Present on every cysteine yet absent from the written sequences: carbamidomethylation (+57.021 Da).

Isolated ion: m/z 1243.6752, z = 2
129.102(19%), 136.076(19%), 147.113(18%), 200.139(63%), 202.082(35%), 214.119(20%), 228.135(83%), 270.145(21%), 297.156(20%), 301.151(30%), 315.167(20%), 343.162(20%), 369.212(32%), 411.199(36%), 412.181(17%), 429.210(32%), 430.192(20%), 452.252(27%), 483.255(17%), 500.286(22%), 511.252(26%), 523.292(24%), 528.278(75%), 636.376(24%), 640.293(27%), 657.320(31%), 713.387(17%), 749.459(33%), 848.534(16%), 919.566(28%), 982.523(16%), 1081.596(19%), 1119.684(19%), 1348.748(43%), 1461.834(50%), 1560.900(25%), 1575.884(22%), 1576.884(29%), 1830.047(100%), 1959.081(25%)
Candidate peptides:
  NLSNVEPTAVINDTVAVLLAAAYK (near certain)
Mods: none; Elemental formula: C111H184N28O36; Calculated monoisotopic mass: 2485.3428 Da; Backbone bonds with an ion: 16 of 23; Measured neutral mass: 2485.336 Da; Residues the ladder does not order: N1-L2, P7-A9, N12-D13, T14-V15, A21-Y23
Explained peaks: 147.113 y1+ | 452.252 y4+ | 523.292 y5+ | 636.376 y6+ | 749.459 y7+ | 848.534 y8+ | 919.566 y9+ | 1119.684 y11+ | 1348.748 y13+ | 1461.834 y14+ | 1560.900 y15+ | 1830.047 y18+ | 1959.081 y19+ | 228.135 b2+ | 315.167 b3+ | 429.210 b4+ | 528.278 b5+ | 657.320 b6+ | 129.102 y1-H2O+ | 297.156 b3-H2O+ | 411.199 b4-H2O+ | 412.181 b4-NH3+ | 511.252 b5-NH3+ | 640.293 b6-NH3+ | 200.139 a2+ | 500.286 a5+ | 202.082 SN internal | 214.119 NV internal | 270.145 PTA internal | 301.151 SNV internal | 343.162 NVE internal | 369.212 PTAV internal | 430.192 SNVE internal | 136.076 immonium Y

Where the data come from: Peptides were produced with trypsin as the protease. Acquisition: HCD on Q Exactive HF.